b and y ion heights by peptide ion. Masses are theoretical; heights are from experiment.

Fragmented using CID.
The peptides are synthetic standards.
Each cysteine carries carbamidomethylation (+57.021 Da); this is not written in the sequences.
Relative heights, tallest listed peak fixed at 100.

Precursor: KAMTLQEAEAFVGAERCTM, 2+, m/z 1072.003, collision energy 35
331.180[1.7] = b3; 411.137[2.7] = y3; 432.228[1.5] = b4; 537.268[0.7] = b10(2+);
545.312[9.8] = b5; 567.238[17.1] = y4; 571.260[2.2] = y10(2+); 660.337[6.2] = b12(2+);
671.300[1.6] = y12(2+); 673.370[6.8] = b6; 696.280[19.0] = y5; 724.366[2.7] = b14(2+);
735.821[1.6] = y13(2+); 767.317[14.6] = y6; 802.413[20.0] = b7; 824.339[100.0] = y7;
856.393[9.4] = y15(2+); 866.938[19.5] = b16(2+); 873.450[13.7] = b8; 923.407[53.2] = y8;
946.953[11.8] = b17(2+); 972.437[6.3] = y17(2+); 997.477[18.8] = b18(2+); 1002.492[27.4] = b9;
1073.530[1.8] = b10; 1141.513[58.8] = y10; 1220.598[26.2] = b11; 1270.555[35.7] = y11;
1319.666[46.7] = b12; 1341.593[50.4] = y12; 1376.688[5.5] = b13; 1447.725[9.2] = b14;
1470.635[33.8] = y13; 1576.768[10.2] = b15; 1598.694[31.4] = y14; 1711.778[13.0] = y15;
1732.869[2.2] = b16; 1812.825[13.0] = y16; 1892.899[0.2] = b17; 1943.866[5.4] = y17

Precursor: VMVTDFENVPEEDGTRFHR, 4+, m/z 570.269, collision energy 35
175.119[0.8] = y1; 230.127[0.3] = y3(2+); 231.116[3.6] = b2; 239.470[0.3] = y5(3+);
308.177[0.3] = y4(2+); 312.178[0.5] = y2; 330.185[2.4] = b3; 387.212[2.2] = y6(2+);
415.199[61.5] = y10(3+); 431.232[1.9] = b4; 444.725[2.4] = y7(2+); 448.221[3.3] = y11(3+);
459.246[1.4] = y3; 486.236[3.3] = y12(3+); 509.247[6.4] = y8(2+); 529.250[3.1] = y13(3+);
546.259[4.7] = b5; 573.768[0.3] = y9(2+); 578.273[1.0] = y14(3+); 615.347[0.9] = y4;
616.615[2.2] = y15(3+); 622.294[100.0] = y10(2+); 671.829[2.0] = y11(2+); 683.320[41.6] = y17(3+);
693.328[2.7] = b6; 716.395[5.1] = y5; 727.001[2.2] = y18(3+); 728.850[8.5] = y12(2+);
773.417[1.1] = y6; 793.371[1.3] = y13(2+); 822.370[2.2] = b7; 866.906[0.7] = y14(2+);
888.443[0.8] = y7; 910.412[1.1] = b16(2+); 924.419[0.6] = y15(2+); 936.413[28.1] = b8;
1017.486[0.6] = y8; 1024.477[0.1] = y17(2+); 1035.482[7.5] = b9; 1052.476[0.2] = b18(2+);
1146.529[0.1] = y9

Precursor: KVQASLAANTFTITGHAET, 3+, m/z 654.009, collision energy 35
214.137[0.2] = b4(2+); 228.171[0.7] = b2; 249.108[0.8] = y2; 257.616[0.2] = y5(2+);
257.653[0.2] = b5(2+); 308.140[0.3] = y6(2+); 314.195[0.6] = b6(2+); 320.145[0.6] = y3;
349.713[1.1] = b7(2+); 356.229[1.6] = b3; 364.682[0.2] = y7(2+); 385.232[0.9] = b8(2+);
415.206[1.6] = y8(2+); 427.266[1.6] = b4; 442.253[0.8] = b9(2+); 457.204[1.4] = y4;
488.740[0.5] = y9(2+); 492.777[16.0] = b10(2+); 514.226[8.8] = y5; 514.298[8.8] = b5;
539.264[0.9] = y10(2+); 566.311[9.9] = b11(2+); 596.286[1.6] = y11(2+); 615.273[15.6] = y6;
616.835[10.6] = b12(2+); 627.382[8.9] = b6; 631.804[2.1] = y12(2+); 667.323[1.1] = y13(2+);
673.377[5.6] = b13(2+); 698.420[3.3] = b7; 723.865[10.9] = y14(2+); 723.901[10.9] = b14(2+);
728.357[3.9] = y7; 752.412[1.3] = b15(2+); 767.381[1.9] = y15(2+); 769.457[3.5] = b8;
820.941[9.6] = b16(2+); 829.405[7.5] = y8; 856.460[17.6] = b17(2+); 866.929[0.9] = y17(2+);
883.500[3.5] = b9; 916.463[1.3] = y18(2+); 920.981[100.0] = b18(2+); 976.473[1.9] = y9;
984.547[4.8] = b10; 1077.521[0.1] = y10; 1131.616[2.0] = b11; 1191.564[0.1] = y11;
1232.663[0.9] = b12; 1333.638[0.1] = y13; 1345.747[0.1] = b13

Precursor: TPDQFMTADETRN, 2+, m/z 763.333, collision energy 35
314.135[9.4] = b3; 353.162[1.0] = y6(2+); 390.210[16.8] = y3; 442.193[16.1] = b4;
519.252[22.8] = y4; 589.262[17.6] = b5; 634.279[34.4] = y5; 697.306[88.2] = b12(2+);
705.316[34.4] = y6; 712.809[19.0] = y12(2+); 720.302[22.4] = b6; 806.364[88.7] = y7;
821.350[10.8] = b7; 892.387[3.0] = b8; 937.404[100.0] = y8; 1007.414[16.0] = b9;
1084.473[67.3] = y9; 1136.456[6.6] = b10; 1212.531[17.2] = y10; 1237.504[2.9] = b11;
1327.558[10.2] = y11; 1393.605[1.8] = b12

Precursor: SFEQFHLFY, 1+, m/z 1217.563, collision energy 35
364.150[0.3] = b3; 442.234[0.1] = y3; 492.209[0.7] = b4; 579.293[7.5] = y4;
639.277[4.0] = b5; 726.361[3.7] = y5; 776.336[33.6] = b6; 854.420[4.1] = y6;
889.420[100.0] = b7; 983.462[2.7] = y7; 1036.489[92.7] = b8; 1130.531[0.5] = y8

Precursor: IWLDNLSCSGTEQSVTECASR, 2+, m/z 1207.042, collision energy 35
413.255[2.3] = b3; 493.219[32.5] = y4; 528.282[5.0] = b4; 622.261[18.3] = y5;
634.283[0.5] = y11(2+); 642.325[11.5] = b5; 706.310[2.4] = y13(2+); 723.309[100.0] = y6;
755.409[20.0] = b6; 786.325[1.5] = y14(2+); 822.377[24.7] = y7; 842.441[5.5] = b7;
909.409[57.4] = y8; 943.404[6.1] = y17(2+); 1000.918[3.2] = y18(2+); 1002.471[13.3] = b8;
1037.468[57.8] = y9; 1057.460[32.2] = y19(2+); 1089.503[9.0] = b9; 1146.525[9.7] = b10;
1150.500[28.0] = y20(2+); 1166.511[34.2] = y10; 1247.573[7.5] = b11; 1267.558[21.4] = y11;
1324.580[50.8] = y12; 1376.615[12.2] = b12; 1411.612[53.6] = y13; 1504.674[22.0] = b13;
1571.642[42.6] = y14; 1591.706[9.2] = b14; 1658.674[95.8] = y15; 1690.774[28.6] = b15;
1771.759[15.1] = y16; 1791.822[10.6] = b16; 1885.802[19.4] = y17; 1920.864[14.6] = b17

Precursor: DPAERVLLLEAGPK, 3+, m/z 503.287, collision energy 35
147.113[0.2] = y1; 151.097[0.1] = y3(2+); 213.087[11.6] = b2; 244.166[3.9] = y2;
251.137[0.5] = y5(2+); 284.124[9.3] = b3; 285.138[5.5] = b5(2+); 301.187[9.5] = y3;
307.679[11.4] = y6(2+); 334.672[14.6] = b6(2+); 364.221[17.7] = y7(2+); 372.224[22.5] = y4;
391.214[53.4] = b7(2+); 413.167[4.4] = b4; 420.763[6.9] = y8(2+); 447.756[63.9] = b8(2+);
470.297[2.5] = y9(2+); 548.348[18.1] = y10(2+); 569.268[16.9] = b5; 604.338[6.7] = b11(2+);
612.869[70.5] = y11(2+); 614.351[90.2] = y6; 632.848[2.8] = b12(2+); 648.388[100.0] = y12(2+);
668.336[31.1] = b6; 681.375[0.7] = b13(2+); 696.914[5.1] = y13(2+); 727.435[72.1] = y7;
781.420[19.0] = b7; 840.519[8.3] = y8; 894.504[10.6] = b8; 939.587[0.7] = y9;
1007.588[0.6] = b9; 1095.688[0.1] = y10; 1136.631[0.1] = b10; 1264.690[0.1] = b12

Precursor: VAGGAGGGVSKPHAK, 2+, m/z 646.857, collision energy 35
218.150[6.4] = y2; 228.134[1.0] = b3; 285.156[2.9] = b4; 355.209[3.7] = y3;
356.193[7.2] = b5; 413.214[3.6] = b6; 421.230[0.2] = b11(2+); 452.262[64.7] = y4;
469.264[17.6] = y10(2+); 469.756[17.6] = b12(2+); 470.236[1.7] = b7; 504.783[9.7] = y11(2+);
527.257[7.6] = b8; 533.294[17.3] = y12(2+); 538.286[5.2] = b13(2+); 561.804[100.0] = y13(2+);
573.804[31.7] = b14(2+); 580.357[12.7] = y5; 597.323[34.1] = y14(2+); 626.326[16.8] = b9;
667.389[40.6] = y6; 713.358[6.3] = b10; 766.457[10.0] = y7; 823.478[20.1] = y8;
841.453[22.1] = b11; 880.500[23.9] = y9; 937.521[57.5] = y10; 938.505[23.7] = b12;
1008.559[5.7] = y11; 1065.580[2.1] = y12; 1075.564[11.4] = b13; 1122.601[9.6] = y13;
1146.601[4.2] = b14; 1193.639[1.3] = y14

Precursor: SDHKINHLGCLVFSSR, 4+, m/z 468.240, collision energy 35
156.745[0.4] = b4(3+); 170.566[0.1] = b3(2+); 175.095[1.0] = y3(2+); 175.119[1.0] = y1;
194.440[0.1] = b5(3+); 203.066[0.2] = b2; 232.454[0.2] = b6(3+); 248.629[18.5] = y4(2+);
262.151[2.5] = y2; 278.140[0.1] = b7(3+); 291.156[0.1] = b5(2+); 298.164[3.2] = y5(2+);
334.842[0.1] = b9(3+); 340.125[0.7] = b3; 348.177[0.3] = b6(2+); 349.183[12.8] = y3;
354.706[7.5] = y6(2+); 388.186[3.4] = b10(3+); 392.538[0.3] = y10(3+); 416.707[18.9] = b7(2+);
425.880[31.6] = b11(3+); 430.552[1.6] = y11(3+); 434.721[0.4] = y7(2+); 473.249[0.1] = b8(2+);
496.251[100.0] = y4; 519.774[0.6] = y9(2+); 536.937[1.8] = b14(3+); 565.947[0.7] = b15(3+);
581.304[0.8] = b5; 581.775[7.6] = b10(2+); 588.303[2.3] = y10(2+); 595.320[6.7] = y5;
638.317[70.8] = b11(2+); 645.325[1.8] = y11(2+); 687.851[42.0] = b12(2+); 695.347[0.2] = b6;
708.404[0.8] = y6; 761.385[0.8] = b13(2+); 804.901[0.1] = b14(2+); 832.406[0.1] = b7;
868.435[0.1] = y7

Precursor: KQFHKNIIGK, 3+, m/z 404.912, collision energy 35
129.084[59.7] = b2(2+); 147.113[14.3] = y1; 159.113[0.3] = y3(2+); 204.134[19.7] = y2;
257.161[15.0] = b2; 271.148[6.0] = b4(2+); 272.676[7.4] = y5(2+); 317.218[30.4] = y3;
335.195[54.5] = b5(2+); 336.724[69.0] = y6(2+); 392.217[43.8] = b6(2+); 405.253[10.1] = y7(2+);
430.302[30.9] = y4; 448.759[28.0] = b7(2+); 478.787[71.1] = y8(2+); 505.301[22.8] = b8(2+);
533.811[75.4] = b9(2+); 541.288[32.8] = b4; 542.817[76.8] = y9(2+); 544.345[100.0] = y5;
669.383[2.5] = b5; 672.440[21.1] = y6; 809.499[1.1] = y7; 896.510[0.3] = b7;
956.568[3.3] = y8